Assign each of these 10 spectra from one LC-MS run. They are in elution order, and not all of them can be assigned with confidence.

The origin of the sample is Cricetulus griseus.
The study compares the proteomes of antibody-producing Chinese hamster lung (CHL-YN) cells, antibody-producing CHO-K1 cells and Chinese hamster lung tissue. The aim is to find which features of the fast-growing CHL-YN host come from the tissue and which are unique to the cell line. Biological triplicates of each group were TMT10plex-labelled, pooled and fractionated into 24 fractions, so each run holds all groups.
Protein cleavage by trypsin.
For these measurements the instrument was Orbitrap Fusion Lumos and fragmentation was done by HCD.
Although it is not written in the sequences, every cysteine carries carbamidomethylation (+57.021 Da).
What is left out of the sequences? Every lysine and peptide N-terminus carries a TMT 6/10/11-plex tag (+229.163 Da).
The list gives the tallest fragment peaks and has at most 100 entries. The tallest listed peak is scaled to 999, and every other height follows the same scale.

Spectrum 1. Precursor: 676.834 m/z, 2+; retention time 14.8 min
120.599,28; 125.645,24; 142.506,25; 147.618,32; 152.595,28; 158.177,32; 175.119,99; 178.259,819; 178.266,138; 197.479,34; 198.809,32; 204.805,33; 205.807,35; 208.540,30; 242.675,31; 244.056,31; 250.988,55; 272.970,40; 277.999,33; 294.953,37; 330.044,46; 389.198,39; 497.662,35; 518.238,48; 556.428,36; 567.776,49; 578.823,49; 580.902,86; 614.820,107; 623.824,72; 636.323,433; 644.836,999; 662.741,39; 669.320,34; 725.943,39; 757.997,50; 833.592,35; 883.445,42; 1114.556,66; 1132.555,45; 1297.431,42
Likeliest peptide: no reliable match

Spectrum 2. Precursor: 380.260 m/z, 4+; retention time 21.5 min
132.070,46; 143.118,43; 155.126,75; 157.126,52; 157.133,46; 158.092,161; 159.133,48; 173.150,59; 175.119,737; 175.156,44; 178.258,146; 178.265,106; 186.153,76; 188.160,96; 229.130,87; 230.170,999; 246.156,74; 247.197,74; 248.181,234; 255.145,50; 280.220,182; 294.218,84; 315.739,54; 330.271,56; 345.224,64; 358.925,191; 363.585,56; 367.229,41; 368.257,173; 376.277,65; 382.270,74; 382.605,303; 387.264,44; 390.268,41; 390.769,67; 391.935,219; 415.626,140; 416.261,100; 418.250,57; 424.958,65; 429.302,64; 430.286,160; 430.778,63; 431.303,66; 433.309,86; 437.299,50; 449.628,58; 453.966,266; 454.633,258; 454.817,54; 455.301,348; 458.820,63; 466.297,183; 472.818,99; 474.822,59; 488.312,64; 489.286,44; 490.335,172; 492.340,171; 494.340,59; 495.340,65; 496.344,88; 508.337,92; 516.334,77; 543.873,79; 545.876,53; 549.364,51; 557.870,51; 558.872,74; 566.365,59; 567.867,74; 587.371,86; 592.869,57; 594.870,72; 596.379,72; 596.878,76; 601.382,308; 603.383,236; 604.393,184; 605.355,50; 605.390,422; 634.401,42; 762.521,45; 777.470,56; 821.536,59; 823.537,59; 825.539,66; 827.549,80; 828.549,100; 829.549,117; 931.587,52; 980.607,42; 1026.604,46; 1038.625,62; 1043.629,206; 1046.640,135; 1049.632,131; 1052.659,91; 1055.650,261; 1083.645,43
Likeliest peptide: KASKAVAR
Confidence: strong
Bond coverage: 7 of 7
Source protein: Eukaryotic translation initiation factor 3 subunit G (Eif3g, G3H6E1)
Identified fragments: {"158.092": "y1-NH3", "175.119": "y1", "229.130": "y2-NH3", "230.170": "tag ion", "246.156": "y2", "294.218": "b1²⁺", "345.224": "y3", "368.257": "b4³⁺", "387.264": "y5²⁺", "391.935": "b5³⁺", "416.261": "y4", "424.958": "b6³⁺", "430.778": "y6²⁺", "466.297": "y7²⁺", "931.587": "y7"}

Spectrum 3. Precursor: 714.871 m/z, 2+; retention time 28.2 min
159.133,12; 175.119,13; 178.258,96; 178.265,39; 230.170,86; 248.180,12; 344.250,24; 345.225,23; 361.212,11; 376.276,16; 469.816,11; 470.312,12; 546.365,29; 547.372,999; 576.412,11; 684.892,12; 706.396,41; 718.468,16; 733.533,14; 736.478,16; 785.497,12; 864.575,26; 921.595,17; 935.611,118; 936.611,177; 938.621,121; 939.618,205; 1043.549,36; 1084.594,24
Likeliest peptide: none found

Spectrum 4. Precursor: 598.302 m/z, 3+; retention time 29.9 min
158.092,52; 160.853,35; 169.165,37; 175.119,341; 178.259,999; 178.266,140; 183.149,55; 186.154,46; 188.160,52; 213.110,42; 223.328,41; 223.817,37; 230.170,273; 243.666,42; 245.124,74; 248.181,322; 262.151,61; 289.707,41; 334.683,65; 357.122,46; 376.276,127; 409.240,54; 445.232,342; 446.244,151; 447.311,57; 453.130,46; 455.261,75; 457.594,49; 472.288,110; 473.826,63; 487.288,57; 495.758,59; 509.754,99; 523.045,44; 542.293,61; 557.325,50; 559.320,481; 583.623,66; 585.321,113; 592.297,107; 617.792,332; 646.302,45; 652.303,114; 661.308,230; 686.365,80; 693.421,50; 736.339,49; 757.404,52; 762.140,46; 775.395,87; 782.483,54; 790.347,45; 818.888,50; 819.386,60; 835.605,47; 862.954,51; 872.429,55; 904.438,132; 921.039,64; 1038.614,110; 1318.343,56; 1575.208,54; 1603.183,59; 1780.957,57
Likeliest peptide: TDRTADETDSPLSR
Confidence: strong
Bond coverage: 7 of 13
Source protein: Dixin (Dixdc1, A0A9J7JKI6)
Identified fragments: {"158.092": "y1-NH3", "175.119": "y1", "230.170": "tag ion", "245.124": "y2-NH3", "262.151": "y2", "445.232": "b6²⁺", "446.244": "b2", "455.261": "y4-NH3", "472.288": "y4", "509.754": "b7²⁺", "542.293": "y5-NH3", "559.320": "y5", "585.321": "b3-NH3", "592.297": "parent-H2O³⁺", "617.792": "b9²⁺", "652.303": "b10-H2O²⁺", "661.308": "b10²⁺", "686.365": "b4-NH3", "757.404": "b5-NH3", "775.395": "y7", "872.429": "b6-NH3", "904.438": "y8"}

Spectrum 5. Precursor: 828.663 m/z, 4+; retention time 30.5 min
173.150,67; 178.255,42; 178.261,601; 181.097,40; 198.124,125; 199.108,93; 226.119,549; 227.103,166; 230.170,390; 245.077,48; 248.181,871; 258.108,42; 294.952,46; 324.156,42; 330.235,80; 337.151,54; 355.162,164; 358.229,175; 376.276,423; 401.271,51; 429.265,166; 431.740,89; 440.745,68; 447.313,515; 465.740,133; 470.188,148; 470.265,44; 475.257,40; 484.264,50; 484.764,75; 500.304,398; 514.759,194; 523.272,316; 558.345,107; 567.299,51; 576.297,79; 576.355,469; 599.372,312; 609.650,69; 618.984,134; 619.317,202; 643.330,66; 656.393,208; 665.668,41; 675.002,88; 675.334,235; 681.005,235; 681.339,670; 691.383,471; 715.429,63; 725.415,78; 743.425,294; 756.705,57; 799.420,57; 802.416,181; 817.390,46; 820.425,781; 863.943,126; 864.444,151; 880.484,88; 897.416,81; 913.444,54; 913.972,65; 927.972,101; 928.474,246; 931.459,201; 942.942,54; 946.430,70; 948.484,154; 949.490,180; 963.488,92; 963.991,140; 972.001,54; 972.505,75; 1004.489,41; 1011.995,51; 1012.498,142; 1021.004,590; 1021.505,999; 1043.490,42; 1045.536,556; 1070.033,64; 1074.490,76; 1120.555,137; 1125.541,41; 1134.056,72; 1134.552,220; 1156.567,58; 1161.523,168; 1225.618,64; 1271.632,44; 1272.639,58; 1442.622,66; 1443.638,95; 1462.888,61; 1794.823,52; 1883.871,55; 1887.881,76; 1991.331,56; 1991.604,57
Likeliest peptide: unassigned

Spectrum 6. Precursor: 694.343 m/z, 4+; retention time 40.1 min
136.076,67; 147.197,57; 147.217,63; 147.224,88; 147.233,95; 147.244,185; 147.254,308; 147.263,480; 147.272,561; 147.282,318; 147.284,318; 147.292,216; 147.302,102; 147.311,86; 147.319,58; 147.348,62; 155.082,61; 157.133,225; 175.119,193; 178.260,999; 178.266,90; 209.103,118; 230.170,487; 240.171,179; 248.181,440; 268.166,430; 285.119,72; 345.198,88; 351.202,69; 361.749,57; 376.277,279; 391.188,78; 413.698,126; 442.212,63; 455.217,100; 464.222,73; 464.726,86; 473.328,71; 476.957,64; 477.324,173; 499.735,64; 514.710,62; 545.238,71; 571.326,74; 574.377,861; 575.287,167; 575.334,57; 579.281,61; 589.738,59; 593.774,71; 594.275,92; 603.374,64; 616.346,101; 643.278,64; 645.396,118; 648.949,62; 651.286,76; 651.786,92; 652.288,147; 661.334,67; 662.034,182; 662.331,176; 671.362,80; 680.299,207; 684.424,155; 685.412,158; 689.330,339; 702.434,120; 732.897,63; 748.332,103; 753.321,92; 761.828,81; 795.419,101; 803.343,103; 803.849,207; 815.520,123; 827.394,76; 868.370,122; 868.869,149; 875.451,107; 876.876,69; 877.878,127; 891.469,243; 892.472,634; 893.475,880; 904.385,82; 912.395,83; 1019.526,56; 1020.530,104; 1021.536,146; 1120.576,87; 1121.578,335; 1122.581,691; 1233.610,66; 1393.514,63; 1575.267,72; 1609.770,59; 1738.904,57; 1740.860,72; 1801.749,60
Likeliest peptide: DTENHTCVDGYTEAHIQPTK
Confidence: very strong
Bond coverage: 12 of 19
Source protein: Serine/threonine-protein kinase MARK1 (Mark1, A0A9J7JRR7)
Identified fragments: {"136.076": "imm(Y)", "230.170": "tag ion", "345.198": "b1", "376.277": "y1", "413.698": "b5²⁺", "455.217": "b6-H2O²⁺", "464.222": "b6²⁺", "477.324": "y2", "574.377": "y3", "575.287": "b3", "593.774": "b8²⁺", "594.275": "b8²⁺ M+1", "651.286": "b9²⁺", "651.786": "b9²⁺ M+1", "661.334": "a4", "684.424": "y4-H2O", "685.412": "y4-NH3", "689.330": "b4", "702.434": "y4", "803.343": "b12-NH3²⁺", "815.520": "y5"}

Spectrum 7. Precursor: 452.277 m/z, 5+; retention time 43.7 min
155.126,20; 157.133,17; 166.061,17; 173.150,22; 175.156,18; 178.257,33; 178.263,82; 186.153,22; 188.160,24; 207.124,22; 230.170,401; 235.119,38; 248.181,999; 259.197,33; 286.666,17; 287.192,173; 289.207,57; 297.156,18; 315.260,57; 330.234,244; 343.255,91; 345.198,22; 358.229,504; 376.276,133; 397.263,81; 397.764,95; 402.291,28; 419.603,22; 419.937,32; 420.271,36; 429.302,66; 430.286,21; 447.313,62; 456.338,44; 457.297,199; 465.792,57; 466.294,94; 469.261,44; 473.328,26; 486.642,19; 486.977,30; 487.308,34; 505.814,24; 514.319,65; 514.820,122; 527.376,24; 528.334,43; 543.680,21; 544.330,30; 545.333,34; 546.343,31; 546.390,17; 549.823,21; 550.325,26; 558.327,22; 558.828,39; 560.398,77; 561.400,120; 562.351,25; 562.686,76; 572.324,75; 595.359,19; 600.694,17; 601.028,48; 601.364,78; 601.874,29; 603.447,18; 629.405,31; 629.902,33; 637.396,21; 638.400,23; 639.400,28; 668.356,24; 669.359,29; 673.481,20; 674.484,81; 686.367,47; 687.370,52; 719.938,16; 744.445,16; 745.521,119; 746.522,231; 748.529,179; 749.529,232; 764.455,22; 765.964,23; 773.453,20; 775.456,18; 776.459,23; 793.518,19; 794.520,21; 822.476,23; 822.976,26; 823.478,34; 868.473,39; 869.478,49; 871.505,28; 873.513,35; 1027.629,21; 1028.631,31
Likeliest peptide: no peptide assigned

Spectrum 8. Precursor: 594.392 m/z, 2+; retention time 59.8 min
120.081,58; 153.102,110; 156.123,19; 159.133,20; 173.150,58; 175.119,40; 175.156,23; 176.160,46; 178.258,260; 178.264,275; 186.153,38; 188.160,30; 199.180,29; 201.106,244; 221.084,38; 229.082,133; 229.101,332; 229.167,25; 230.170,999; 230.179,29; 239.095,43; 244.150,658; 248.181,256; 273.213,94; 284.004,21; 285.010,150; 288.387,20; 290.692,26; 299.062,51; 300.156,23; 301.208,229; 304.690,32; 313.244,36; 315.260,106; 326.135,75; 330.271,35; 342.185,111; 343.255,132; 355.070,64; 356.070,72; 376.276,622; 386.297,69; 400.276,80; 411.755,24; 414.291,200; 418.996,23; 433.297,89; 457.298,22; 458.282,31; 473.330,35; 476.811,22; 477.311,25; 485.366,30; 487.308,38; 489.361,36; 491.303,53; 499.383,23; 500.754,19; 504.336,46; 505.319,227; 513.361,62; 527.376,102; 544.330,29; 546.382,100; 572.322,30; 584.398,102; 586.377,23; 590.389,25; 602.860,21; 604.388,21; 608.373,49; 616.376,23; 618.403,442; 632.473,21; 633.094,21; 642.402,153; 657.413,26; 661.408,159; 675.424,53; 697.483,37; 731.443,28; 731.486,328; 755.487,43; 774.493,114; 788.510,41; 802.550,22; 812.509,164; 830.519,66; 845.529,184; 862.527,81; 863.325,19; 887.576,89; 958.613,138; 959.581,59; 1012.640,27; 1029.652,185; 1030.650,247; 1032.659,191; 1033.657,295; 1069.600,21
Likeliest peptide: unidentified

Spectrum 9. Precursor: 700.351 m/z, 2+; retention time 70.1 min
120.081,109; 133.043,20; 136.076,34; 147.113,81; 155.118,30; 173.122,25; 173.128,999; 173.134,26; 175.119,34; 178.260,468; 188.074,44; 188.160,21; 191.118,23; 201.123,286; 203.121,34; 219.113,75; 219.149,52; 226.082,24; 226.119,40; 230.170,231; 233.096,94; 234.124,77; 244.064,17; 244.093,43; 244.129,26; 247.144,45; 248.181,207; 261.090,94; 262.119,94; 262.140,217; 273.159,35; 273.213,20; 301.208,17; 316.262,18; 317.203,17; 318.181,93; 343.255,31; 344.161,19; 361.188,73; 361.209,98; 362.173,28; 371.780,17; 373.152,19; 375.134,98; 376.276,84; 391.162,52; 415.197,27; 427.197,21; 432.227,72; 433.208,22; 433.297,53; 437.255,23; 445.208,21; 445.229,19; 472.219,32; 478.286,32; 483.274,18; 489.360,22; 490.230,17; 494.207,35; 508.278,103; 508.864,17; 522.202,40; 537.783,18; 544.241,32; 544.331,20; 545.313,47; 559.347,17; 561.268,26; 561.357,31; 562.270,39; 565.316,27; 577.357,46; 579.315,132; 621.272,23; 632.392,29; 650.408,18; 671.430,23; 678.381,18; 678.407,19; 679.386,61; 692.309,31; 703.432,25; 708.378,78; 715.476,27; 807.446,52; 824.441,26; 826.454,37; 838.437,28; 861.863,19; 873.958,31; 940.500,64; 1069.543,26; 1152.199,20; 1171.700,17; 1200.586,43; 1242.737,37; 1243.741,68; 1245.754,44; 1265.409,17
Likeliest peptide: none found

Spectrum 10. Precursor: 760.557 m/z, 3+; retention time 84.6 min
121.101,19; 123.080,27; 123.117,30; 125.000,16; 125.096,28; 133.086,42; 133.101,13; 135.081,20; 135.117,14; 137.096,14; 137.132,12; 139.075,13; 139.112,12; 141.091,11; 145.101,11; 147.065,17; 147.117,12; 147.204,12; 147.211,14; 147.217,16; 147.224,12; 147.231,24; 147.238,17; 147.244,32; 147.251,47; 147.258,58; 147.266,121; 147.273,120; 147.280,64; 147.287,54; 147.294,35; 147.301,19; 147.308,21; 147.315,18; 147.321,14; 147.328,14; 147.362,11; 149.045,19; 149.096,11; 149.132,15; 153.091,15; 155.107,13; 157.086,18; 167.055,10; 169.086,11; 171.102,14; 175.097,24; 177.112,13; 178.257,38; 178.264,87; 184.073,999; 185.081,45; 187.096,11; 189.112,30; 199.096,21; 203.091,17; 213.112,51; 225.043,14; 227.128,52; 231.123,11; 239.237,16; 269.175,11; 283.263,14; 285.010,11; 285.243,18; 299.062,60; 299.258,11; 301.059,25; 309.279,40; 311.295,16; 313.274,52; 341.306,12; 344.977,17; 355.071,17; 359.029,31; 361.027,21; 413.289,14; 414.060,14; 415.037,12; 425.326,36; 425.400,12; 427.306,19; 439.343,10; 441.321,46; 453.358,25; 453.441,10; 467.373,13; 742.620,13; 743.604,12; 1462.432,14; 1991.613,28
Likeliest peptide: no peptide assigned